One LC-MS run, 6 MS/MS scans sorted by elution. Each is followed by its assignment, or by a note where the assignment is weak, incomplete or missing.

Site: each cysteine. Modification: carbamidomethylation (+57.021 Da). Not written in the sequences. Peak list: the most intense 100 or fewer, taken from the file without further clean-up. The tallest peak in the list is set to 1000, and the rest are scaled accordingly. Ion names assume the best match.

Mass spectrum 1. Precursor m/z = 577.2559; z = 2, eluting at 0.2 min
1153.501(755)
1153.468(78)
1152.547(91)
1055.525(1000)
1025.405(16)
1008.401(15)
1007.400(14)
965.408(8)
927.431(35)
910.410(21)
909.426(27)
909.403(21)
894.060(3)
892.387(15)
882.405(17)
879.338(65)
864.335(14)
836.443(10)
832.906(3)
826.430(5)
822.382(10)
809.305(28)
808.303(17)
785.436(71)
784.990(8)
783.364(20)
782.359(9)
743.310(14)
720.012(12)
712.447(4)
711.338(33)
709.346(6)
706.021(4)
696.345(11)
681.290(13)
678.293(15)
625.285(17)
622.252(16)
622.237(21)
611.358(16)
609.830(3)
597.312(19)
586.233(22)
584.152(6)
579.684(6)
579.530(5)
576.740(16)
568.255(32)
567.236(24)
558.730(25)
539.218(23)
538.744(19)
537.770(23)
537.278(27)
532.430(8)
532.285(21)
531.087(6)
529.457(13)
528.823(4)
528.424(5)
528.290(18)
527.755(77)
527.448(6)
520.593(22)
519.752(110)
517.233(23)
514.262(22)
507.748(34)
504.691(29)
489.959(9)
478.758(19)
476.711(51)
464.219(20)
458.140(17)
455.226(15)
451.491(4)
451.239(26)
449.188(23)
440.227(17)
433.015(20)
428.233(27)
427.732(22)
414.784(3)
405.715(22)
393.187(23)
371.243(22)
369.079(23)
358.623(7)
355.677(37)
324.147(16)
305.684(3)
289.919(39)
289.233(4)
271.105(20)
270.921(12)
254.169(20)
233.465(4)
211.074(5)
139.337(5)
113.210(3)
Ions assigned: 271.105 [b3-H3PO4], 369.079 [b3], 427.732 [y8-H3PO4++], 514.262 [y5-H2O], 568.255 [precursor-H2O++], 622.237 [b5], 785.436 [y7], 808.303 [b7], 879.338 [b8], 909.426 [b9-H3PO4], 1007.400 [b9], 1008.401 [b9 iso1], 1153.501 [precursor]
Possible sequences: {"SNS(+79.97)PRGEAQK": "90%"}
Modified residues: phosphorylation on S3

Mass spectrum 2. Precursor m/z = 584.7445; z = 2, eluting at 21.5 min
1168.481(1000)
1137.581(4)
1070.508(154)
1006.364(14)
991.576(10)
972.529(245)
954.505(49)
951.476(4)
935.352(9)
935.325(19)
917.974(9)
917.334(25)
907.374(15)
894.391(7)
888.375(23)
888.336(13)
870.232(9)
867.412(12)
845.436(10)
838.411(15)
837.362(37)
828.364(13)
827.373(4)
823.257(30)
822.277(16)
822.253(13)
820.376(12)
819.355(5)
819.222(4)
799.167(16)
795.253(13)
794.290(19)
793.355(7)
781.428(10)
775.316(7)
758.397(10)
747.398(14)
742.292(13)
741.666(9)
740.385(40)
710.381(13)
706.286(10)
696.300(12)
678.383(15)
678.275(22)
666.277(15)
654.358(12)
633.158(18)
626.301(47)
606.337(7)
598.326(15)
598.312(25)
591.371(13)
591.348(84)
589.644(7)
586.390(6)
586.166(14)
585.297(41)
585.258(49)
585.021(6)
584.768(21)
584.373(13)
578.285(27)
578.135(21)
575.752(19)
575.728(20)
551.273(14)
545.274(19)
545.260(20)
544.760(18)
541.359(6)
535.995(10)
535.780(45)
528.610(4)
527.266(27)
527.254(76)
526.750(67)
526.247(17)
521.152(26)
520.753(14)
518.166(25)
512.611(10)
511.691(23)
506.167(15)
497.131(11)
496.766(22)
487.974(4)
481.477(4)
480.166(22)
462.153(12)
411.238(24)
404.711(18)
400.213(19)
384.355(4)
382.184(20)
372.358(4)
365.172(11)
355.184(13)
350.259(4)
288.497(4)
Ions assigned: 480.166 [b4-H3PO4], 511.691 [b8++], 575.728 [precursor-H2O++], 578.135 [b4], 591.348 [y5], 678.383 [y6], 747.398 [y7-H3PO4], 822.253 [b6], 827.373 [y7-H2O], 828.364 [y7-NH3], 837.362 [b7-H3PO4], 917.334 [b7-H2O], 935.325 [b7], 1168.481 [precursor]
Possible sequences: {"RS(+79.97)S(+79.97)SPFLSK": "55%", "RS(+79.97)SS(+79.97)PFLSK": "30%", "other": "15%"}

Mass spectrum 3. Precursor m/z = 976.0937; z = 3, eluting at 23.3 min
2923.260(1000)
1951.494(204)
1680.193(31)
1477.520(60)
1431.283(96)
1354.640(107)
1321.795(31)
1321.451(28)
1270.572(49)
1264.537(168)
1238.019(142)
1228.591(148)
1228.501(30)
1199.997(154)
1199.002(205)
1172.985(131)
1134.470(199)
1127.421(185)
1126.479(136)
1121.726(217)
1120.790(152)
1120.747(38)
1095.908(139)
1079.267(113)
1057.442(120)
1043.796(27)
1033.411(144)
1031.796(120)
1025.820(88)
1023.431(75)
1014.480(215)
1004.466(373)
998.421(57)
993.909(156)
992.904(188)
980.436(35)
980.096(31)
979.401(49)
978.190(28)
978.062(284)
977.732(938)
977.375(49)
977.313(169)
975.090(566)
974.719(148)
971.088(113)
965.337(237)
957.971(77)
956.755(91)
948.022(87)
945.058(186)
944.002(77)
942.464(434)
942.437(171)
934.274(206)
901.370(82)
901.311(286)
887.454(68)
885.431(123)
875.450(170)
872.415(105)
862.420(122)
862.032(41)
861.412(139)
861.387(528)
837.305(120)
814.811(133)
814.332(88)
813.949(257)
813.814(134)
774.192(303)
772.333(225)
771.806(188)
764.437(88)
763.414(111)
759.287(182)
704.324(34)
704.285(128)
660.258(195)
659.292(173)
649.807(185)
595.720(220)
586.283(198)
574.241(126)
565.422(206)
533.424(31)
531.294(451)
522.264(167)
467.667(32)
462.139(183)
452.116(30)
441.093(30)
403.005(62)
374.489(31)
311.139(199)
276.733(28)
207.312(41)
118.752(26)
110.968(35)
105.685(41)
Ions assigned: 522.264 [y10++], 531.294 [y5], 586.283 [y11++], 649.807 [y13-NH3++], 885.431 [y8], 901.311 [b7], 942.464 [y9], 1004.466 [y21-H2O++], 1126.479 [y22-NH3++], 1228.591 [y12]
Possible sequences: {"VTEAPCY(+79.97)PGAPSTEASGQTGPQEPTSAR": "45%", "VTEAPCYPGAPSTEAS(+79.97)GQTGPQEPTSAR": "30%", "VTEAPCYPGAPS(+79.97)TEASGQTGPQEPTSAR": "5%", "other": "20%"}

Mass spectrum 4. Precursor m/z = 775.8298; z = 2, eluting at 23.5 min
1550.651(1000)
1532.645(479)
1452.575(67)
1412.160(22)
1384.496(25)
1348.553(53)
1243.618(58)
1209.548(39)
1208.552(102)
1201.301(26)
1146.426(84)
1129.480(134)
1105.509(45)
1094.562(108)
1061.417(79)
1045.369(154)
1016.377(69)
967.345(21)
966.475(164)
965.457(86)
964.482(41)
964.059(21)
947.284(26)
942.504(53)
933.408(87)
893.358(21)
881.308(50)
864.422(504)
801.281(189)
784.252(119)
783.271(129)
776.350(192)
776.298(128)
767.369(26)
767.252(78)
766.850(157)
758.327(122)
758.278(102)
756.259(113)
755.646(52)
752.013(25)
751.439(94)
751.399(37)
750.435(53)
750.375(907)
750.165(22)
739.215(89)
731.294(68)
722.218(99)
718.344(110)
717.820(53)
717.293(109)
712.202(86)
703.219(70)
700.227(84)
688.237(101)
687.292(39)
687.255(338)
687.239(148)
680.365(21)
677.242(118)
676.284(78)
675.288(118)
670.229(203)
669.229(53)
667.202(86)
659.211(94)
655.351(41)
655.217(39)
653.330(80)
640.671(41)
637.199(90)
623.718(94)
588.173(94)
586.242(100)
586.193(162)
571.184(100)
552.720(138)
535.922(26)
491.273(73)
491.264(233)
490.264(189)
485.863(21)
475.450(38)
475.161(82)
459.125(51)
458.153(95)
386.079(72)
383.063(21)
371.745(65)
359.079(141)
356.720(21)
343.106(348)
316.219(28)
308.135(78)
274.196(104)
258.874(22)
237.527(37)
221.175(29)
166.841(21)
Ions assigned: 343.106 [b2], 490.264 [y4], 586.193 [b4], 588.173 [int Y(+79.97)DQT], 653.330 [y5], 669.229 [b5-H2O], 687.239 [b5], 688.237 [b5 iso1], 717.293 [y11-H2O++], 750.375 [y6], 783.271 [b6-H2O], 784.252 [b6-NH3], 801.281 [b6], 864.422 [y7], 881.308 [b7-NH3], 965.457 [y8], 1061.417 [b8], 1208.552 [y10], 1209.548 [y10 iso1], 1550.651 [precursor]
Possible sequences: {"VY(+79.97)DQTNPYTDVR": "95%"}
Modified residues: phosphorylation on Y2

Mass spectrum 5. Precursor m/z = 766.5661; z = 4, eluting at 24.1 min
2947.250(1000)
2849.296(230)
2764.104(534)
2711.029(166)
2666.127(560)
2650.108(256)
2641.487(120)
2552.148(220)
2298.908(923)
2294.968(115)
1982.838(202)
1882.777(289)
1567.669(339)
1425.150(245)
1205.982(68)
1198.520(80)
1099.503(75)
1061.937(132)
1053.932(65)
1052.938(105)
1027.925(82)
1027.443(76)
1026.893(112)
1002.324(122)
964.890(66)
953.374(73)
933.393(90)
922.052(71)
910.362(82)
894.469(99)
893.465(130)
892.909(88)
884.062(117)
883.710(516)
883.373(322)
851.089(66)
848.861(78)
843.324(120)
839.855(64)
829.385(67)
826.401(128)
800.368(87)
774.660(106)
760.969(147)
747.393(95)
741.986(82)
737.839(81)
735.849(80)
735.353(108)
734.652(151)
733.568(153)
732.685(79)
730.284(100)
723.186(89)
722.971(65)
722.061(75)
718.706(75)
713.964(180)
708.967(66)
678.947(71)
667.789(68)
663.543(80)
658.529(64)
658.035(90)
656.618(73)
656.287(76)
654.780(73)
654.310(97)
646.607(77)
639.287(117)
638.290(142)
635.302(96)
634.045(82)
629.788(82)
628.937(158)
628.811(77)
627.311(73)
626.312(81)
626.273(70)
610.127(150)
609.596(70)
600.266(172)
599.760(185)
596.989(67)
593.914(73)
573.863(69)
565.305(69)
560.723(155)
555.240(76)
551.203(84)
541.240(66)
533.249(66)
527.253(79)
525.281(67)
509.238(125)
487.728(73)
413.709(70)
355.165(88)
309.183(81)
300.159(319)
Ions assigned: 300.159 [b3], 626.312 [y5], 628.811 [y11++], 654.310 [b7], 735.353 [y14-H3PO4++], 735.849 [y14-H3PO4++ iso1], 826.401 [b9], 839.855 [y15-H2O++], 848.861 [y15++], 892.909 [y17-H3PO4++], 893.465 [y8], 894.469 [y8 iso1], 922.052 [y26+++], 933.393 [y17-NH3++], 1567.669 [y14], 1882.777 [y17], 2666.127 [y26-H3PO4], 2764.104 [y26]
Possible sequences: {"VAEPGAEATS(+79.97)STGEESGS(+79.97)EHPPAVPMHNK": "25%", "VAEPGAEATS(+79.97)STGEES(+79.97)GSEHPPAVPMHNK": "15%", "VAEPGAEATSS(+79.97)TGEESGS(+79.97)EHPPAVPMHNK": "15%", "VAEPGAEATSS(+79.97)TGEES(+79.97)GSEHPPAVPMHNK": "10%", "other": "35%"}

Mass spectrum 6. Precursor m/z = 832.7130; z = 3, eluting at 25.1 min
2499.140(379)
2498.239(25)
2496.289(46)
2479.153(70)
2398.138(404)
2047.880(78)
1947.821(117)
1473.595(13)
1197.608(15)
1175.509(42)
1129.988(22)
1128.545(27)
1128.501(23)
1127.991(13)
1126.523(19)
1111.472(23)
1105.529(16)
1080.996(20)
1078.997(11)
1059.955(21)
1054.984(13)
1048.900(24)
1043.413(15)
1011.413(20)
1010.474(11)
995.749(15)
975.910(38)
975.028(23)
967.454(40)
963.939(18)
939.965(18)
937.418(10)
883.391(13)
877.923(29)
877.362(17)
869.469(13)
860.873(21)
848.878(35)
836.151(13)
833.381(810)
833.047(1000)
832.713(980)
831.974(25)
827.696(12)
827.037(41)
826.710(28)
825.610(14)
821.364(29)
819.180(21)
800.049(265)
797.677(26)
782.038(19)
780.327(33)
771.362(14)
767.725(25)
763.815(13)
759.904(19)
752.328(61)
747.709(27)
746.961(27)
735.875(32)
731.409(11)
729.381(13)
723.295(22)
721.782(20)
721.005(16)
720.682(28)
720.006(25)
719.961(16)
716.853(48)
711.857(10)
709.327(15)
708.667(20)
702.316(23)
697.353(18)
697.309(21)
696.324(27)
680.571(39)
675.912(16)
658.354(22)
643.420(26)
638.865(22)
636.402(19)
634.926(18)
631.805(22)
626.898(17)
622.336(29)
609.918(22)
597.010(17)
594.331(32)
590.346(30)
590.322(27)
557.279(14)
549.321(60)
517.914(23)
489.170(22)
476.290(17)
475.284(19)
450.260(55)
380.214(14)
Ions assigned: 475.284 [y4], 549.321 [b5], 590.322 [y5], 752.328 [y20+++], 800.049 [precursor-H3PO4+++], 826.710 [precursor-H2O+++], 832.713 [precursor+++], 833.047 [precursor+++ iso1], 833.381 [precursor+++ iso2], 869.469 [y8-H3PO4], 967.454 [y8], 1010.474 [y19-H3PO4++], 1011.413 [b18++], 1078.997 [y20-H3PO4++], 1105.529 [b11], 1111.472 [b20++], 1126.523 [b21-H3PO4++], 1127.991 [y20++], 1128.501 [y20++ iso1], 1175.509 [b21++], 1947.821 [y17]
Possible sequences: {"LQHAVPADDGTTRS(+79.97)PS(+79.97)IDSIQK": "70%", "LQHAVPADDGTT(+79.97)RSPS(+79.97)IDSIQK": "10%", "other": "20%"}

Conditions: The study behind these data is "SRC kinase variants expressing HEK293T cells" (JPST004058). The sample derives from Homo sapiens. Sample details: strain: HEK293T; material: cell lysate; extract: TiO2 phosphopeptide enrichment. The digestion used trypsin.